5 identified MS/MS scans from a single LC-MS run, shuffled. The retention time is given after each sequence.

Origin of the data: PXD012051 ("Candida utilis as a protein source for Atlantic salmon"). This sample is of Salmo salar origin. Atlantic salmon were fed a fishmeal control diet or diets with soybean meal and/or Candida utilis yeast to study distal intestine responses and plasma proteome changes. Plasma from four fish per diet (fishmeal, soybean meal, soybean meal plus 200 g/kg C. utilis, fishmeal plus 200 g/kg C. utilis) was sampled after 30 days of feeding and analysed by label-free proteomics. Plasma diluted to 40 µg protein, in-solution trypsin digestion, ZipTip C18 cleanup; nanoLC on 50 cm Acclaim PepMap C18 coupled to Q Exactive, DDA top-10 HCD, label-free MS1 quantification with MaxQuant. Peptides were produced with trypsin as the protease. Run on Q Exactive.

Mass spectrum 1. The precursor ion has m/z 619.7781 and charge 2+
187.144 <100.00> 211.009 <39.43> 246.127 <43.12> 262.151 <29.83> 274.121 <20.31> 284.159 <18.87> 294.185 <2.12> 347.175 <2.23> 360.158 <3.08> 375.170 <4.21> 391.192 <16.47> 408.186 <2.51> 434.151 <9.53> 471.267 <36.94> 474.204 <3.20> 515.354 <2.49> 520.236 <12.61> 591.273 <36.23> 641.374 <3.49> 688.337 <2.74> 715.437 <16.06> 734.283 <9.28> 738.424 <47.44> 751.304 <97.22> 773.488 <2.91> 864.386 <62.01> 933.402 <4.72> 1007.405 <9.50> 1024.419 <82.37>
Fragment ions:
  262.151 y2
  391.192 y3
  520.236 y4
  591.273 y5
  751.304 y6
  864.386 y7
  1024.419 y8
  375.170 b3
  734.283 y6-17
  187.144 a2
  347.175 a3
  246.127 int(LC(+57.02)-28)
  274.121 int(LC(+57.02))
  434.151 int(C(+57.02)LC(+57.02))
  474.204 int(LC(+57.02)AE)
Candidate: TLC(+57.02)LC(+57.02)AEESR, almost certain
Recorded at 45.3 min

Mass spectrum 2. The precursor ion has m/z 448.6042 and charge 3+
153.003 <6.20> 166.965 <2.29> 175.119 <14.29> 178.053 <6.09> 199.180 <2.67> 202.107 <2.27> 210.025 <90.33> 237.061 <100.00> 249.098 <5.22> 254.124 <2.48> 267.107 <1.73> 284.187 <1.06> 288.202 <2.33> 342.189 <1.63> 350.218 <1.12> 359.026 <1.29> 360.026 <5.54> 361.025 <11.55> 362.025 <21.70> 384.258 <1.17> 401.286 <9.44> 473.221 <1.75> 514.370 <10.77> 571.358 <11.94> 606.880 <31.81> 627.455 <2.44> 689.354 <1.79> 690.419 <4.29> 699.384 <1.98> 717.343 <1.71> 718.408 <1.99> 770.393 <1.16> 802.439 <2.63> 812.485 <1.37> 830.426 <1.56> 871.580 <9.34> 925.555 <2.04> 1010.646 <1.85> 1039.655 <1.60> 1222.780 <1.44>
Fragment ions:
  175.119 y1
  288.202 y2
  401.286 y3
  514.370 y4
  627.455 y5
  871.580 y7
  571.358 y9^2+
  606.880 y10^2+
  717.343 b6
  830.426 b7
  384.258 y3-17
  1010.646 y8-17
  689.354 a6
  802.439 a7
  342.189 int(ANR)
Candidate: MANRPFLLLIR, almost certain
Recorded at 85.4 min

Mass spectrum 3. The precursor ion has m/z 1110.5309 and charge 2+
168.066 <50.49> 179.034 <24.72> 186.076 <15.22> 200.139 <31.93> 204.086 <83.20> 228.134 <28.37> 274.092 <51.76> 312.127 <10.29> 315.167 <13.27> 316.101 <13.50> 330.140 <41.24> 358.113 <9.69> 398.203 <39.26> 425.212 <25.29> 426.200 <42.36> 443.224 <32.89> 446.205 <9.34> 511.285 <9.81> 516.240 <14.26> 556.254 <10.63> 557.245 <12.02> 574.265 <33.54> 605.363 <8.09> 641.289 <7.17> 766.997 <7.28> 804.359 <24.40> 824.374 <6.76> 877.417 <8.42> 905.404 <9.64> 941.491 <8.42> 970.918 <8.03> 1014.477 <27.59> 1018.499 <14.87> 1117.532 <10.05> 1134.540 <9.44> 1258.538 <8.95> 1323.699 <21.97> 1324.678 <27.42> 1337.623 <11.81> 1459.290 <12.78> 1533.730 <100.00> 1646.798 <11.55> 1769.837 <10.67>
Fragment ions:
  641.289 y5
  804.359 y6
  905.404 y7
  1018.499 y8
  1337.623 y11
  1533.730 y13
  1646.798 y14
  330.140 b3
  443.224 b4
  574.265 b5
  312.127 b3-18
  425.212 b4-18
  426.200 b4-17
  556.254 b5-18
  557.245 b5-17
  200.139 int(NI-28)
  228.134 int(NI)
  315.167 int(SNI)
  446.205 int(SNIM)
Candidate: QSNIMIPVFGDLTYEFSMK, highly likely
Recorded at 142.0 min

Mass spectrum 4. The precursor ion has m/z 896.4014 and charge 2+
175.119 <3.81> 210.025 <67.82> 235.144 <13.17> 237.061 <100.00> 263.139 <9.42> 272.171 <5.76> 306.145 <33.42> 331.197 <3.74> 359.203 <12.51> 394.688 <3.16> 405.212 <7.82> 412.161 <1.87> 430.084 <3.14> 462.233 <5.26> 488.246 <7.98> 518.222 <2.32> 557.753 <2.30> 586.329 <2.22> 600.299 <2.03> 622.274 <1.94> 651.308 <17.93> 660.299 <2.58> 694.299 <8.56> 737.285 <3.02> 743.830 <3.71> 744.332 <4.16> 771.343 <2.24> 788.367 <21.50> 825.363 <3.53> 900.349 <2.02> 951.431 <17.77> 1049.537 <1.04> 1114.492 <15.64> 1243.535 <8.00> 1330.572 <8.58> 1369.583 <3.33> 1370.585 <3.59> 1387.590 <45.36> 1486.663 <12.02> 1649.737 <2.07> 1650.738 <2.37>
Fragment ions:
  175.119 y1
  272.171 y2
  359.203 y3
  488.246 y4
  651.308 y5
  788.367 y6
  951.431 y7
  1114.492 y8
  557.753 y8^2+
  1243.535 y9
  622.274 y9^2+
  1330.572 y10
  1387.590 y11
  694.299 y11^2+
  1486.663 y12
  743.830 y12^2+
  825.363 y13^2+
  306.145 b2
  405.212 b3
  462.233 b4
  771.343 y6-17
  1369.583 y11-18
  660.299 b6-18
  235.144 int(YV-28)
  263.139 int(YV)
  744.332 y12^2+ M+1
  1370.585 y11-18 M+1
Candidate: (+43.01)-VYVGSEYYHYESPR, highly likely
Recorded at 80.9 min

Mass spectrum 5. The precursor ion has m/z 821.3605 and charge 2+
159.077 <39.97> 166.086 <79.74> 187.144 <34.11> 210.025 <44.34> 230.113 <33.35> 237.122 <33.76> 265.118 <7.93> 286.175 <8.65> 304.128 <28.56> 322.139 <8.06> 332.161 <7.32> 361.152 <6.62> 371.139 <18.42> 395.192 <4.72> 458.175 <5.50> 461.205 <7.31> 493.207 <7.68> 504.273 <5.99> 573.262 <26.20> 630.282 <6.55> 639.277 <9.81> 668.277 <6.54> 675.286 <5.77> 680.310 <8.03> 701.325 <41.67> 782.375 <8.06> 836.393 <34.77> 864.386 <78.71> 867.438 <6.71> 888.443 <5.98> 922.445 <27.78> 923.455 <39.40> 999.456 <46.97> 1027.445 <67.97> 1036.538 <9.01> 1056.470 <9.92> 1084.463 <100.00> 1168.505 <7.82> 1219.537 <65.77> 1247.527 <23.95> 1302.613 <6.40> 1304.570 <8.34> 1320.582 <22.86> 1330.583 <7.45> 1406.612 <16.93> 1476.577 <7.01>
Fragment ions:
  166.086 y1
  237.122 y2
  395.192 y4
  573.262 b5
  701.325 b6
  864.386 b7
  1027.445 b8
  1084.463 b9
  1247.527 b10
  1330.583 b11-18
  836.393 a7
  999.456 a8
  1056.470 a9
  1219.537 a10
  159.077 int(TG)
  230.113 int(TGA)
  265.118 int(YT)
  304.128 int(GYT-18)
  322.139 int(GYT)
Candidate: ARSEEQYYGYTGAF, almost certain
Recorded at 73.4 min